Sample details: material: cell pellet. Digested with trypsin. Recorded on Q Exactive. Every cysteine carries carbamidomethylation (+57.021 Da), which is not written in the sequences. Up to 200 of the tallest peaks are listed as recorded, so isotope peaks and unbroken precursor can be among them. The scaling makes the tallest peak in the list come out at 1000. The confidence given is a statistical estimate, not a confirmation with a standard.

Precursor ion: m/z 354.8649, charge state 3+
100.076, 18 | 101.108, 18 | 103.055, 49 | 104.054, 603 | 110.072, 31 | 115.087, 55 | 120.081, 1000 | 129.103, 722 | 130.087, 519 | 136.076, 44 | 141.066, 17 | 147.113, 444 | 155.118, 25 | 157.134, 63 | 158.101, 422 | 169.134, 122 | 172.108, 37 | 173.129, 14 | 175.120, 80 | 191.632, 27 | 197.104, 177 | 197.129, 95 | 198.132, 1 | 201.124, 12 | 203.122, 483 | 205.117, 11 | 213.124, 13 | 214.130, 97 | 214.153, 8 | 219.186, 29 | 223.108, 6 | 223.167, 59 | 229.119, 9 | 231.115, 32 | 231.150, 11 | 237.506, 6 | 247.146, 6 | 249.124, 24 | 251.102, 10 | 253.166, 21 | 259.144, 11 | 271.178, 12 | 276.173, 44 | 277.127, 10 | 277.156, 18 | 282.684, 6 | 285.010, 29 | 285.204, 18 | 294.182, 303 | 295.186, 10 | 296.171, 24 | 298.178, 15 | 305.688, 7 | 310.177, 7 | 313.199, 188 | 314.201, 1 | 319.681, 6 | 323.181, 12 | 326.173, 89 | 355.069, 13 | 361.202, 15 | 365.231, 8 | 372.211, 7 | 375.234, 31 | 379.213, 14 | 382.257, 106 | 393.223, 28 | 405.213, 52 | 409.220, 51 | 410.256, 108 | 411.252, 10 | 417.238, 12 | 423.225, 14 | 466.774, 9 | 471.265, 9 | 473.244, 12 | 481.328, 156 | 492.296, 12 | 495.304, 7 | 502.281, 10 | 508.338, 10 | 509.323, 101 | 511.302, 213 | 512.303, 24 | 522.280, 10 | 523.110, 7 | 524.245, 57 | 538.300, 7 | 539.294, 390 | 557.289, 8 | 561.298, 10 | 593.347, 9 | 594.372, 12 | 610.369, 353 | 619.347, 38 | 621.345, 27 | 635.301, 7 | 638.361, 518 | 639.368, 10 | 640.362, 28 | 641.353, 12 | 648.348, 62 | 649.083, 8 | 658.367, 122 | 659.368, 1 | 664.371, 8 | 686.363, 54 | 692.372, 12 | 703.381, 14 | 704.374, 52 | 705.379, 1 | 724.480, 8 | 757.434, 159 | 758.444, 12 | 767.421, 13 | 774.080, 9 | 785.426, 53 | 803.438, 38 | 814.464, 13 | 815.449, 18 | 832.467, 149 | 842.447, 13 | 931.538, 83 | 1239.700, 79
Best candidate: MVGRPVEFK, 99%
Molecular formula: C48H79N13O12S; Calculated mass: 1061.5692 Da; Cleavages seen: 6 of 8; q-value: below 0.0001; Precursor neutral mass: 1061.573 Da
Matched peaks:
147.113,y1
294.182,y2
423.225,y3
619.347,y5
310.177,y5++
832.467,y7
931.538,y8
231.115,b2
640.362,b6
129.103,y1-H2O
130.087,y1-NH3
276.173,y2-H2O
277.156,y2-NH3
405.213,y3-H2O
757.434,y6-H2O
814.464,y7-H2O
815.449,y7-NH3
203.122,a2
169.134,PV-CO internal
197.129,PV internal
201.124,VE-CO internal
214.130,GR internal
229.119,VE internal
313.199,VGR internal
326.173,PVE internal
473.244,PVEF internal
101.108,imm. K
104.054,imm. M
120.081,imm. F
198.132,PV internal 13C
295.186,y2 13C
314.201,VGR internal 13C
758.444,y6-H2O 13C